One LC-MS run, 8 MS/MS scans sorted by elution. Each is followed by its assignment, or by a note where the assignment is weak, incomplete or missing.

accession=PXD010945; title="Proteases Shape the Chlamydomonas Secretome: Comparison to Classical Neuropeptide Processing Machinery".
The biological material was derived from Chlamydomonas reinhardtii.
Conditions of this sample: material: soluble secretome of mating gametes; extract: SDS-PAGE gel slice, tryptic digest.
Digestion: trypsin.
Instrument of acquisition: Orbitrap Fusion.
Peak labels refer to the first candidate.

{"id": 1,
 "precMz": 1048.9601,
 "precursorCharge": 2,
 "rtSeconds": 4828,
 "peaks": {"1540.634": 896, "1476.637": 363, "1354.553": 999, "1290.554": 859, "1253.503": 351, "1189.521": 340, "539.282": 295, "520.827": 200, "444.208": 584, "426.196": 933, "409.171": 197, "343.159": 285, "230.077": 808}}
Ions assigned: 1253.503 (y10), 1354.553 (y11), 1540.634 (y12), 230.077 (b2), 343.159 (b3), 444.208 (b4), 1290.554 (y11-CH4SO), 1476.637 (y12-CH4SO), 426.196 (b4-H2O), 539.282 (b5-H2O), 1189.521 (b10-H2O)
Putative peptide: DNLTLWTSEM[+15.9949]QDDDKNR
Assignment confidence: 90%
Cleavages seen: 6 of 16; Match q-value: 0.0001; Source protein: 14-3-3-like protein (erb14, Q7X7A7); Location: 230-246; Species: Chlamydomonas reinhardtii; Order taken from the database: D1-N2, S8-R17

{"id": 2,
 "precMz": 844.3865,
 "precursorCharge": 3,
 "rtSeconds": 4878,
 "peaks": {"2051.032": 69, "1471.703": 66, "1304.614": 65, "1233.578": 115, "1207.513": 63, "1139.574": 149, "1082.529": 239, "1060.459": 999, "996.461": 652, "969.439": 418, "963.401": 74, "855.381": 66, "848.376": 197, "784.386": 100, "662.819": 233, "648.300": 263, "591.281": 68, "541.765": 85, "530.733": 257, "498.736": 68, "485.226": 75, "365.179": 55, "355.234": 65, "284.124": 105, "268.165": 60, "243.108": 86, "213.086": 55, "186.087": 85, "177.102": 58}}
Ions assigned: 365.179 (y3), 591.281 (y5), 648.300 (y6), 848.376 (y8), 963.401 (y9), 1060.459 (y10), 530.733 (y10(2+)), 1207.513 (y11), 969.439 (b9), 485.226 (b9(2+)), 1082.529 (b10), 541.765 (b10(2+)), 1139.574 (b11), 662.819 (b13(2+)), 1471.703 (b14), 784.386 (y8-CH4SO), 996.461 (y10-CH4SO), 498.736 (y10-CH4SO(2+)), 268.165 (b3-CH4SO), 186.087 (internal GQ), 213.086 (internal PD), 243.108 (internal GQG), 284.124 (internal PDA)
Putative peptide: LAM[+15.9949]EHASVNLGQGFPDAEGPEAM[+15.9949]K
Assignment confidence: 90%
Cleavages seen: 10 of 23; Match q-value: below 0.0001; Source protein: Aminotransferase class I/classII large domain-containing protein (CHLRE_01g034050v5, A0A2K3E6X1); Location: 37-60; Species: Chlamydomonas reinhardtii; Order taken from the database: L1-N9, Q12-G13, A17-E18, P20-E21, A22-K24

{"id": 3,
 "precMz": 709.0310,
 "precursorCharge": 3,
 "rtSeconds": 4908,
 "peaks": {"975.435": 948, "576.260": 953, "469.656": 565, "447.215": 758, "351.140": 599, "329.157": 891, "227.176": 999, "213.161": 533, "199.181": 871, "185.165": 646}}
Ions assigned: 447.215 (y5), 576.260 (y6), 975.435 (y11), 227.176 (b2), 199.181 (a2), 185.165 (internal LV-CO), 213.161 (internal LV)
Putative peptide: LLVAAAAPAAEATGAEAAEGEGGK
Assignment confidence: 60%
Runners-up: anything else - 40%

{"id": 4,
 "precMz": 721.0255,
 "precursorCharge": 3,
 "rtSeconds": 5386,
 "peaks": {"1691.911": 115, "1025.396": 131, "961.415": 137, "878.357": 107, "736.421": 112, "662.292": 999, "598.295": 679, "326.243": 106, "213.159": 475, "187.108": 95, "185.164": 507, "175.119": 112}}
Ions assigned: 175.119 (y1), 662.292 (y6), 1025.396 (y9), 213.159 (b2), 326.243 (b3), 598.295 (y6-CH4SO), 185.164 (a2)
Putative peptide: VILLNSNPATIM[+15.9949]TDPGM[+15.9949]ADR
Assignment confidence: 90%
Cleavages seen: 5 of 19; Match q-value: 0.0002; Source protein: Carbamoyl phosphate synthase arginine-specific large chain, chloroplastic (CHLRE_08g358580v5, A0A2K3DGA4); Location: 124-143; Species: Chlamydomonas reinhardtii; Order taken from the database: V1-I2, L4-I11, M12-D14, P15-D19

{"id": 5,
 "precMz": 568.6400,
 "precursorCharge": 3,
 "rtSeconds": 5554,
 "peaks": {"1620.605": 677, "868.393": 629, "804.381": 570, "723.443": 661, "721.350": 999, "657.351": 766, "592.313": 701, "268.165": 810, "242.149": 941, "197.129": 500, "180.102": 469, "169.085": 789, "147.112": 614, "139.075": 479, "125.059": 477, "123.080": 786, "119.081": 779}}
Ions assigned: 147.112 (y1), 592.313 (y6), 721.350 (y7), 868.393 (y8), 242.149 (b2), 723.443 (b7), 657.351 (y7-CH4SO), 268.165 (internal PVA)
Putative peptide: IQLTPVALM[+15.9949]EGM[+15.9949]AVAK
Assignment confidence: 90%
Cleavages seen: 6 of 15; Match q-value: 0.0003; Source protein: glutathione-disulfide reductase (CHLRE_09g396252v5, A0A2K3DEK4); Location: 365-380; Species: Chlamydomonas reinhardtii; Order taken from the database: I1-Q2, L3-A7, G11-A15

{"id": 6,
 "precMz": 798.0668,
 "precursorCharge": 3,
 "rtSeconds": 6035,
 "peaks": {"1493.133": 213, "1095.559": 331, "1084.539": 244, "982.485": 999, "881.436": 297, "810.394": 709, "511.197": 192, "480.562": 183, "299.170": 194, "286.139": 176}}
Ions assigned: 810.394 (y8), 881.436 (y9), 982.485 (y10), 1095.559 (y11), 286.139 (b3)
Putative peptide: GEVTLEAEGSGPAVLTAGEYSGAVK
Assignment confidence: 60%
Runners-up: anything else - 40%

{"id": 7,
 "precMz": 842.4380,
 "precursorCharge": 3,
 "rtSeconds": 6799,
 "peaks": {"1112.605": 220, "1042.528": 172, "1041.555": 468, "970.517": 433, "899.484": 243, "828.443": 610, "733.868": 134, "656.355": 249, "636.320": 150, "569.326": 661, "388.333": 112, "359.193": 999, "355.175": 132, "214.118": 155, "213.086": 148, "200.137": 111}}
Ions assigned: 359.193 (y3), 569.326 (y5), 656.355 (y6), 828.443 (y8), 899.484 (y9), 970.517 (y10), 1041.555 (y11), 1112.605 (y12), 200.137 (b2), 1042.528 (b11), 636.320 (b14(2+)), 733.868 (b17-H2O(2+)), 213.086 (internal PD), 214.118 (internal AAA), 355.175 (internal PAW)
Putative peptide: AKPAWSSTAAASAAAAAAAAATSPLPDK
Assignment confidence: 90%
Cleavages seen: 11 of 27; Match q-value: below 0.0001; Source protein: Uncharacterized protein (CHLRE_02g086600v5, A8I8N5); Location: 354-381; Species: Chlamydomonas reinhardtii; Order taken from the database: A1-K2, P3-A11, S12-A14, A21-T22, P24-L25, P26-K28

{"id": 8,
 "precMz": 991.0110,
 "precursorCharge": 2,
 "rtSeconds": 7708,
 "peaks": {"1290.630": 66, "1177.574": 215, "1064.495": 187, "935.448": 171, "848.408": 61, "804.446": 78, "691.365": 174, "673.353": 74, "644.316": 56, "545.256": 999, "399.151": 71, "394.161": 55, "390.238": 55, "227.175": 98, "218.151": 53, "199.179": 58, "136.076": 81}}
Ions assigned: 218.151 (y2), 545.256 (y5), 848.408 (y8), 935.448 (y9), 1064.495 (y10), 1177.574 (y11), 227.175 (b2), 390.238 (b3), 691.365 (b6), 804.446 (b7), 673.353 (b6-H2O), 199.179 (a2), 394.161 (internal YET), 399.151 (internal PDDA), 136.076 (Imm-Y)
Putative peptide: LLYETALLESGFVPDDAK
Assignment confidence: 99%
Cleavages seen: 9 of 17; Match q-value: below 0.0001; Source protein: Heat shock protein 90B (HSP90B, A0A220IUF1); Location: 741-758; Species: Chlamydomonas reinhardtii; Order taken from the database: E4-A6, G11-V13, P14-D16, A17-K18